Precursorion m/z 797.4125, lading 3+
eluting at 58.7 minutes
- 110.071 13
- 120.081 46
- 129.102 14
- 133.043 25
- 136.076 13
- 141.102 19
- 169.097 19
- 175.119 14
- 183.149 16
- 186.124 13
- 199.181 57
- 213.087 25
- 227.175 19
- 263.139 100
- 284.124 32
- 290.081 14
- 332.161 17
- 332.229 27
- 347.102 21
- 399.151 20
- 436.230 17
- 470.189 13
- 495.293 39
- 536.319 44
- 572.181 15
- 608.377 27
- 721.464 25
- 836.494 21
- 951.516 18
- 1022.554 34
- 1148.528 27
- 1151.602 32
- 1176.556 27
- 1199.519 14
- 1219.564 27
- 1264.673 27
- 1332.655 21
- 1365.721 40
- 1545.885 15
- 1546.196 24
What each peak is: y1-H2O at 129.10, imm(C(cam)) at 133.04, imm(Y) at 136.08, a2 at 199.18, b2 at 227.18, y2 at 332.23, int(C(+57.02)EG) at 347.10, y3 at 495.29, y4 at 608.38, y5 at 721.46, y6 at 836.49, y7 at 951.52, y8 at 1022.55, y9 at 1151.60, y10 at 1264.67, y11 at 1365.72
Proposed sequence: LIC(+57.02)EGANGPITLEADDILYK(+57.02)K - likely
Precursor neutral mass: 2389.216 Da

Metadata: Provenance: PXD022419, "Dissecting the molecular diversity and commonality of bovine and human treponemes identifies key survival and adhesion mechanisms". Sample details: organism: Treponema phagedenis; material: cell pellet. Enzyme: trypsin. MS used: Q Exactive.